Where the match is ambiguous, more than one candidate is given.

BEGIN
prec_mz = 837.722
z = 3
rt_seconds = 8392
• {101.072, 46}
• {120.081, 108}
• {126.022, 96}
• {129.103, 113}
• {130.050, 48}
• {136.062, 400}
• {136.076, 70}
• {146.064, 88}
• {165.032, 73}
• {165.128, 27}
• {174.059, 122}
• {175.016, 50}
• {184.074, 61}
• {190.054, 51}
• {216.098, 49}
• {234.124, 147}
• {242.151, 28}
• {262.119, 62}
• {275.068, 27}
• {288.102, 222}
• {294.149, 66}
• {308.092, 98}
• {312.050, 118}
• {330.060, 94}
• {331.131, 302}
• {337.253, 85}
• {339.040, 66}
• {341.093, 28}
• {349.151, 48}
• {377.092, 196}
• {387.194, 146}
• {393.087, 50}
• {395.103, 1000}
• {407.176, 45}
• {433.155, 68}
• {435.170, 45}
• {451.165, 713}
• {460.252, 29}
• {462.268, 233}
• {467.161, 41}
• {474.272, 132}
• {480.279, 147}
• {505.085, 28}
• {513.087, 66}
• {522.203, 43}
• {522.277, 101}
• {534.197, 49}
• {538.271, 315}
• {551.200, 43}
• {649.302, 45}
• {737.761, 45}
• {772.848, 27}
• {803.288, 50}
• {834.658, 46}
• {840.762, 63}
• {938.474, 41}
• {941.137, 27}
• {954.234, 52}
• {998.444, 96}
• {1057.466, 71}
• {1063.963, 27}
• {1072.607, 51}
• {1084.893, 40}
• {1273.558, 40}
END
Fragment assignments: y2 = 294.15, y4 = 538.27, y8 = 1057.47, b1 = 174.06, b2 = 288.10, b3 = 435.17, b4 = 522.20, b8 = 998.44, y1-H2O = 129.10, y4-CH4SO = 474.27, y5-H2O = 649.30, a1 = 146.06, a3 = 407.18, Imm-Q = 101.07, Imm-F = 120.08, Imm-Y = 136.08
Top hit: (ac)-MNFSGKYQLQSQENFEPFM(ox)K, probability 0.90
PTMs: acetylation on the N-terminus and oxidation on M19; Monoisotopic mass: 2510.1246 Da; Explained intensity: 23%; Bond coverage: 8 of 19; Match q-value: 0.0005; From protein: Fatty acid-binding protein, liver (Fabp1, P12710); Protein positions: 1-20; Protein's organism: Mus musculus; Observed mass: 2510.144 Da; Order taken from the database: G5-Q8, L9-Q12, E13-E16, P17-F18, M19-K20

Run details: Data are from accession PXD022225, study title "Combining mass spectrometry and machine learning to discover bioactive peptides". The origin of the sample is Mus musculus. Proteolytic digestion was not part of the sample preparation. Peptides were fragmented with HCD.